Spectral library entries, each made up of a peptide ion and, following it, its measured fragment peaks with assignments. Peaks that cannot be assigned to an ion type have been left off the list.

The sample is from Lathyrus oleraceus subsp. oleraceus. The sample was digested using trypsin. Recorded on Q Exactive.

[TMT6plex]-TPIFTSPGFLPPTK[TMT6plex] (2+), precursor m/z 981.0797
120.081 : 46 [imm F]
155.082 : 42 [int PG]
183.149 : 112 [int PI-CO]
211.144 : 82 [int PI]
230.170 : 496 [whole tag]
242.113 : 20 [int SPG]
302.149 : 100 [int PGF]
303.223 : 170 [a1]
331.218 : 360 [b1]
358.211 : 38 [int PIF]
376.275 : 148 [y1]
459.259 : 22 [int PIFT]
477.324 : 43 [y2]
512.287 : 33 [int PGFLP]
513.359 : 89 [a3]
541.354 : 137 [b3]
574.377 : 280 [y3]
653.417 : 42 [y4-H2O]
660.427 : 83 [a4]
671.429 : 1000 [y4]
688.424 : 154 [b4]
761.478 : 24 [a5]
771.458 : 28 [b5-H2O]
784.512 : 41 [y5]
789.473 : 158 [b5]
876.502 : 70 [b6]
1030.579 : 34 [b8]
1085.658 : 45 [y8]
1149.653 : 42 [a9]
1177.652 : 83 [b9]
Chance of being right: 99%

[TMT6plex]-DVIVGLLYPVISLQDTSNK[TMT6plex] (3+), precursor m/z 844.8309
136.076 : 446 [imm Y]
169.134 : 315 [int PV-CO]
173.129 : 66 [int IS-CO]
197.128 : 377 [int PV]
201.123 : 92 [int IS]
230.170 : 613 [whole tag]
233.127 : 26 [int YP-CO]
242.150 : 26 [int LQ]
244.092 : 37 [int QD]
261.123 : 51 [int YP]
310.212 : 49 [int PVI]
345.197 : 137 [b1]
376.275 : 252 [y1]
416.271 : 47 [a2]
444.266 : 366 [b2]
490.318 : 145 [y2]
557.350 : 555 [b3]
577.351 : 136 [y3]
656.418 : 291 [b4]
678.396 : 306 [y4]
713.439 : 1000 [b5]
793.424 : 229 [y5]
798.529 : 136 [a6]
826.522 : 884 [b6]
903.471 : 72 [y6-H2O]
921.486 : 142 [y6]
939.607 : 821 [b7]
1102.669 : 228 [b8]
1121.599 : 151 [y8]
Chance of being right: 99%